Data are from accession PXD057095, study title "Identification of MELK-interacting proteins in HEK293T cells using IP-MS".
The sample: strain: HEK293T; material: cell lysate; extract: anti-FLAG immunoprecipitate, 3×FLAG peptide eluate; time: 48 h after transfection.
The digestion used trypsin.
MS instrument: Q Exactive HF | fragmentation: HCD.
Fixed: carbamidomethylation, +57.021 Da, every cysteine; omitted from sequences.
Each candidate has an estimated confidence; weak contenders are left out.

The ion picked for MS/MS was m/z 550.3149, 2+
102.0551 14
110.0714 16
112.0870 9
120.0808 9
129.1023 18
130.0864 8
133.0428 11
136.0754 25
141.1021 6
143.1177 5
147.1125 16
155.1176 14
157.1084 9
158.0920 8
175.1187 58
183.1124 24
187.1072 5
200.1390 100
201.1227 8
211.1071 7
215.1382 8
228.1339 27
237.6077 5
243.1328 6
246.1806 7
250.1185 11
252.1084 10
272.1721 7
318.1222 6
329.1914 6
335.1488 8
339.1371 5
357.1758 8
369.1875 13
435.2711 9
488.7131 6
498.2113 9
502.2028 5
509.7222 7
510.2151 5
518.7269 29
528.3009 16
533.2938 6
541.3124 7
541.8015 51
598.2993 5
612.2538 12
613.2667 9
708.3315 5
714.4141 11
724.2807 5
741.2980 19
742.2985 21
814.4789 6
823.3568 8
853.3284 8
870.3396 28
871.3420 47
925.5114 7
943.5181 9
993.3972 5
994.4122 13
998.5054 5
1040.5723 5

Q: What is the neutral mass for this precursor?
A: Mass (neutral) 1098.615 Da, computed as (m/z − 1.00728) × 2.

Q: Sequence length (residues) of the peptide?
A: Peptide length = 9 residues.

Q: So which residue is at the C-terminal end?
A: That is arginine (R).

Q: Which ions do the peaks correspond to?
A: 175.1187 -> y1 +R, 814.4789 -> y7, 943.5181 -> y8 +E, 714.4141 -> b6, 925.5114 -> b8 +PN, 157.1084 -> y1-H2O, 158.0920 -> y1-NH3, 369.1875 -> y3-NH3, 541.3124 -> prec-H2O^2, 541.8015 -> prec-NH3^2, 102.0551 -> imm E, 112.0870 -> imm R-NH3

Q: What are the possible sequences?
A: REILTTPNR [99%]